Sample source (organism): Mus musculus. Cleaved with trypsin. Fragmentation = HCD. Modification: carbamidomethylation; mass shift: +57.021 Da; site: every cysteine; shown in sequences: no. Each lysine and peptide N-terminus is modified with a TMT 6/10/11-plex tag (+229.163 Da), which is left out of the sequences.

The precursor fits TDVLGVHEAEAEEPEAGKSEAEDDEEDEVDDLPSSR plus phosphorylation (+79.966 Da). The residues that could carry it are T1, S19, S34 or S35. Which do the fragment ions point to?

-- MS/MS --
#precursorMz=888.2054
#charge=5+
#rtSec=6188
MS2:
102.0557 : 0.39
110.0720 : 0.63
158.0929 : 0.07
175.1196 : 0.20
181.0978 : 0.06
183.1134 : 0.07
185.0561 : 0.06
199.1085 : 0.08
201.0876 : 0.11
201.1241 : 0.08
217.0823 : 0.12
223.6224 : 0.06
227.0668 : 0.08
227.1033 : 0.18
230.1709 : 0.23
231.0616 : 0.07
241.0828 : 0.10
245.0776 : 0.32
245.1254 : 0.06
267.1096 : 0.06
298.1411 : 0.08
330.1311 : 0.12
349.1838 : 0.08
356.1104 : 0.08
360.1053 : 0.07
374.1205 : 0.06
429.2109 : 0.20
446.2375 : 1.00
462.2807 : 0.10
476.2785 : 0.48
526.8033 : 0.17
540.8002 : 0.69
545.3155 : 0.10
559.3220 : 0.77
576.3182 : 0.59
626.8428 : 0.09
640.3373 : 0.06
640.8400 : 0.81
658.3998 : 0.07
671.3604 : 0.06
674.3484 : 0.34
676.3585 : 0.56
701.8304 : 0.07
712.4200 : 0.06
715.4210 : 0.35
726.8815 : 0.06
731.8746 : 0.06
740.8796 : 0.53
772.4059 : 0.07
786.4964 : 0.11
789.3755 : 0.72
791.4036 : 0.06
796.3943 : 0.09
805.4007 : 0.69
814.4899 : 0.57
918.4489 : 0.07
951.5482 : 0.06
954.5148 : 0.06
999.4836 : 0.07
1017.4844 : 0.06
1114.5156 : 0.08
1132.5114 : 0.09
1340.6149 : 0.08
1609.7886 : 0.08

Site assignment: S19 (TDVLGVHEAEAEEPEAGKS[+79.9663]EAEDDEEDEVDDLPSSR). The ion evidence from y(5) at 559.3220, y(6) at 674.3484 and y(7) at 789.3755 matches a modified S19 and not a modification on S34. y(5) at 559.3220, y(6) at 674.3484 and y(7) at 789.3755 can be explained by S19 but not by S35. Ion(s) b(8)^2 at 540.8002, b(10)^2 at 640.8400 and b(13)^2 at 805.4007: match for S19, no match for T1.

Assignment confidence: secure, 99%
Labelled peaks: 640.8400 b(10)^2; 559.3220 y(5); 789.3755 y(7); 540.8002 b(8)^2; 805.4007 b(13)^2; 110.0720 imm H; 576.3182 b(9)^2; 814.4899 b(6); 676.3585 b(11)^2; 740.8796 b(12)^2; 476.2785 b(7)^2; 102.0557 imm E; 715.4210 b(5); 674.3484 y(6); 245.0776 internal ED; 230.1709 intact tag; 175.1196 y(1); 429.2109 y(4)-NH3; 227.1033 internal EP; 217.0823 internal ED-CO; 330.1311 internal EAE; 201.0876 internal EA; 786.4964 a(6); 545.3155 b(3); 1132.5114 y(10); 796.3943 b(13)-H2O^2; 1609.7886 b(13); 349.1838 y(3); 356.1104 internal DEE-H2O; 199.1085 internal EP-CO; 227.0668 internal ED-H2O; 298.1411 internal PEA; 918.4489 b(15)^2; 999.4836 y(9)-H2O; 658.3998 b(4); 158.0929 y(1)-NH3; 360.1053 internal EDD; 231.0616 internal DD; 267.1096 internal HE; 374.1205 internal DEE; 1017.4844 y(9); 223.6224 y(4)^2; 951.5482 b(7); 731.8746 b(12)-H2O^2; 712.4200 internal PEAGK; 245.1254 y(2)-NH3